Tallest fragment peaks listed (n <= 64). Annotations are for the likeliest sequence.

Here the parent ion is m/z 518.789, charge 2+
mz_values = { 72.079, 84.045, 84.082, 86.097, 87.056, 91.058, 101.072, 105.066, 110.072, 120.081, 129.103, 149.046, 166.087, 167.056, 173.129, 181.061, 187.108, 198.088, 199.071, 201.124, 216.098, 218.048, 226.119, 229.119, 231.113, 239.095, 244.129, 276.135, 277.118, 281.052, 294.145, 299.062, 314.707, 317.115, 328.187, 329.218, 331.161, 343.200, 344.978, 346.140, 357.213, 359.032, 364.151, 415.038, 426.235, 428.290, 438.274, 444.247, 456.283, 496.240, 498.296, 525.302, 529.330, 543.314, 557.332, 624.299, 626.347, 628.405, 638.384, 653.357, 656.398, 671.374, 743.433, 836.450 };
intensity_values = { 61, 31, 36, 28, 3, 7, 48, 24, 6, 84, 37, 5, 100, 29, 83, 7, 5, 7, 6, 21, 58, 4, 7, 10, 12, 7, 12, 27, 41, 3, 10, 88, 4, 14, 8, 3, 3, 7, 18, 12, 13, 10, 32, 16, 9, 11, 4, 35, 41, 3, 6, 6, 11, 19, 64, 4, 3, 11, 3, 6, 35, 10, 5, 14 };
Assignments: 72.079 is immonium V | 84.045 is immonium Q-NH3 | 84.082 is immonium K-NH3 | 86.097 is immonium L/I | 101.072 is immonium Q | 120.081 is immonium F | 166.087 is y1 | 173.129 is a2 | 187.108 is internal-VS | 198.088 is internal-SQ-H2O | 201.124 is b2 | 216.098 is internal-SQ | 229.119 is internal-DI | 244.129 is internal-KD | 276.135 is y2-H2O | 277.118 is y2-NH3 | 294.145 is y2 | 328.187 is internal-DIV | 329.218 is b3 | 357.213 is internal-IKD | 364.151 is y3-NH3 | 426.235 is b4-H2O | 444.247 is b4 | 456.283 is internal-KDIV | 557.332 is b5 | 628.405 is a6 | 638.384 is b6-H2O | 656.398 is b6 | 743.433 is b7 | 836.450 is y7
Peptide call: SIKDIVSQF
Assignment confidence: very strong
Modifications: none
Chemical formula: C47H77N11O15
Calculated mass: 1035.5601 Da
Share of listed intensity explained: 69%
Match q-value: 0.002
Stretches of unproven order: S1-I2

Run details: organism=Homo sapiens. Sample conditions: extract: MHC class I immunoprecipitated peptides. The peptides went into the measurement without being digested by a protease. Mass spectrometer used: orbitrap.